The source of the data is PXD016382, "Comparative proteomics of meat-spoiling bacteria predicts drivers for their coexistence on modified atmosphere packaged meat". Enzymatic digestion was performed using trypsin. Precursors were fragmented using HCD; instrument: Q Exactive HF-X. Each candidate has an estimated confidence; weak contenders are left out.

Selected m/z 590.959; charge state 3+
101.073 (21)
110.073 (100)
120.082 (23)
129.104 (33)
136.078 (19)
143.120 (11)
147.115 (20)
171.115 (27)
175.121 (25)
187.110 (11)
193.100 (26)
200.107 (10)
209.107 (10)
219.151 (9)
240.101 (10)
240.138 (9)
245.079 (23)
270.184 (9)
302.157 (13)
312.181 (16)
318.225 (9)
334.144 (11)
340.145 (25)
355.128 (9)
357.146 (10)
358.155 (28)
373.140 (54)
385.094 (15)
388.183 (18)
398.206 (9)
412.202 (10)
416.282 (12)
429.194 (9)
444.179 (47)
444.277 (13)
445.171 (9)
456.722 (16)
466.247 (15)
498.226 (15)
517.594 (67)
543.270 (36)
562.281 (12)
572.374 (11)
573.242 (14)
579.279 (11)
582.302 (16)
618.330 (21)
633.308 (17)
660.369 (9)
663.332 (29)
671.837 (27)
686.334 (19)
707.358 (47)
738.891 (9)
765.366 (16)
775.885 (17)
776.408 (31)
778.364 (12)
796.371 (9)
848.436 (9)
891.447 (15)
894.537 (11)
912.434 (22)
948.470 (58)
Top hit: GYHASGLHGDLTQQMR (99%)
PTMs: none
Formula: C74H115N25O24S
Calculated monoisotopic mass: 1769.8268 Da
Bond coverage: 11 of 15
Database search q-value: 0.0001
Observed mass: 1769.855 Da
Residues whose order the peaks leave open: G1-Y2, S5-G6, Q13-M15
Peak labels:
101.073 (21) Q immonium
110.073 (100) H immonium
120.082 (23) ?
129.104 (33) ?
136.078 (19) Y immonium
143.120 (11) ?
147.115 (20) ?
171.115 (27) ?
175.121 (25) y1
187.110 (11) ?
193.100 (26) a2
200.107 (10) ?
209.107 (10) internal-HA
219.151 (9) ?
240.101 (10) ?
240.138 (9) ?
245.079 (23) ?
270.184 (9) ?
302.157 (13) ?
312.181 (16) ?
318.225 (9) ?
334.144 (11) ?
340.145 (25) b3-18
355.128 (9) ?
357.146 (10) ?
358.155 (28) b3
373.140 (54) ?
385.094 (15) ?
388.183 (18) ?
398.206 (9) ?
412.202 (10) b8^2+
416.282 (12) ?
429.194 (9) b4
444.179 (47) ?
444.277 (13) ?
445.171 (9) ?
456.722 (16) ?
466.247 (15) ?
498.226 (15) b10^2+
517.594 (67) y14^3+
543.270 (36) y9^2+
562.281 (12) y4
572.374 (11) ?
573.242 (14) b6
579.279 (11) ?
582.302 (16) ?
618.330 (21) ?
633.308 (17) ?
660.369 (9) ?
663.332 (29) y5
671.837 (27) y12^2+
686.334 (19) b7
707.358 (47) y13^2+
738.891 (9) ?
765.366 (16) ?
775.885 (17) y14^2+
776.408 (31) ?
778.364 (12) ?
796.371 (9) ?
848.436 (9) ?
891.447 (15) y7
894.537 (11) ?
912.434 (22) ?
948.470 (58) y8
Apparently also in the isolation window: VAVFM(+15.99)GQTGAGK/2 at m/z 591.31, with y1 147.12, b2 171.12, b3 270.18, y7 618.33, y8 765.37, y9 912.43